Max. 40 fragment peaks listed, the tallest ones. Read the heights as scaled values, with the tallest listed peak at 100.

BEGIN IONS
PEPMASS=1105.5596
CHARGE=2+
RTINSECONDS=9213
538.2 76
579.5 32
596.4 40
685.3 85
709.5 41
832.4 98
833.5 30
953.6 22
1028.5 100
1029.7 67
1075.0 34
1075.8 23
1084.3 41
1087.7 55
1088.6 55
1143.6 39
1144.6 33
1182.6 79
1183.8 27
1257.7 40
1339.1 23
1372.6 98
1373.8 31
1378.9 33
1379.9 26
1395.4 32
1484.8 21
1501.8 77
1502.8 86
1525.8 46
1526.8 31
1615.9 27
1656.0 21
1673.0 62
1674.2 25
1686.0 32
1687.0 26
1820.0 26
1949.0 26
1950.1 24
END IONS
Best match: (cam)-GLLLAAIEDNDPVFFFEDK [70%]
Peaks accounted for: 1028.5 (y8), 832.4 (y6), 1372.6 (y11), 1502.8 (y12 M+1), 685.3 (y5), 1182.6 (b11), 1501.8 (y12), 538.2 (y4), 1029.7 (y8 M+1), 1673.0 (b15), 1525.8 (b14), 709.5 (b7), 596.4 (b6), 1257.7 (y10), 1143.6 (y9), 1144.6 (y9 M+1), 1686.0 (y14), 1373.8 (y11 M+1), 1526.8 (b14 M+1), 833.5 (y6 M+1), 1183.8 (b11 M+1), 1820.0 (b16), 1687.0 (y14 M+1), 1949.0 (b17), 1950.1 (b17 M+1), 953.6 (b9), 1484.8 (y12-17), 1656.0 (b15-17)

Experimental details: Sample species: Bacillus subtilis subsp. subtilis str. 168. Conditions of this sample: strain: 168 trp+; material: cells; extract: Lys-C digest; method: LTQ Orbitrap Elite, CID. Ion dissociation was performed by CID. Fragments were measured at unit resolution, so match them within 0.5 m/z.